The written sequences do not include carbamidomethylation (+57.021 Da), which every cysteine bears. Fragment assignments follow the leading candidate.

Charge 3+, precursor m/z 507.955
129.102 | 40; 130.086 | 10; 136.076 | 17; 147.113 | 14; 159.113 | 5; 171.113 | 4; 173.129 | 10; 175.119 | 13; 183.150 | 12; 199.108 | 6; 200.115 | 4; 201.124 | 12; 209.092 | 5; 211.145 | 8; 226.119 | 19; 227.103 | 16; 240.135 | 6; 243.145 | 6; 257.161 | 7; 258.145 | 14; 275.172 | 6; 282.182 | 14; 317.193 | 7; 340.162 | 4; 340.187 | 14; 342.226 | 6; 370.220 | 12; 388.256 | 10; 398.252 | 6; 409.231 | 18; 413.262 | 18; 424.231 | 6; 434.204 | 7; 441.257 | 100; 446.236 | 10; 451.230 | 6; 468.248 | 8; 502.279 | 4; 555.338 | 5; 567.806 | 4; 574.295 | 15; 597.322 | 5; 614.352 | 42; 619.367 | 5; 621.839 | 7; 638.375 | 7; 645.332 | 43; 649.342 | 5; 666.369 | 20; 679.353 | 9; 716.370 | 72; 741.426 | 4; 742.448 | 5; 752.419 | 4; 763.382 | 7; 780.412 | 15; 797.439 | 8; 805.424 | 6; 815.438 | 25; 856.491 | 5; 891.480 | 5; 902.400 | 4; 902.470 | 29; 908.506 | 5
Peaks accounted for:
147.11  y1+
275.17  y2+
388.26  y3+
614.35  y5+
742.45  y6+
856.49  y7+
200.12  b1+
370.22  b3+
441.26  b4+
666.37  b6+
780.41  b7+
908.51  b8+
567.81  b10++
129.10  y1-H2O+
130.09  y1-NH3+
257.16  y2-H2O+
258.15  y2-NH3+
597.32  y5-NH3+
424.23  b4-NH3+
649.34  b6-NH3+
763.38  b7-NH3+
891.48  b8-NH3+
342.23  a3+
413.26  a4+
638.38  a6+
752.42  a7+
502.28  prec-NH3+++
282.18  int(LAP)
340.16  int(PQN)
340.19  int(PEL)
468.25  int(PELQ)
Best candidate: (carb)-RGLAPQNKPELQK (99%)
Matched intensity: 50%
Protein match: Protein FAM107B (FAM107B, Q9H098)
Organism: Homo sapiens
Precursor neutral mass: 1520.843 Da
Residues the ladder does not order: G2-L3, P5-Q6, P9-E10

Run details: This sample is of Homo sapiens origin. Conditions of this sample: clinical group: histologically normal; time: adult; material: CD4+ T cells; extract: basic reversed-phase peptide fractionation; method: basic reversed-phase fractionation, LTQ Orbitrap Elite; fraction: 20. Enzyme: trypsin. Dissociation method: HCD.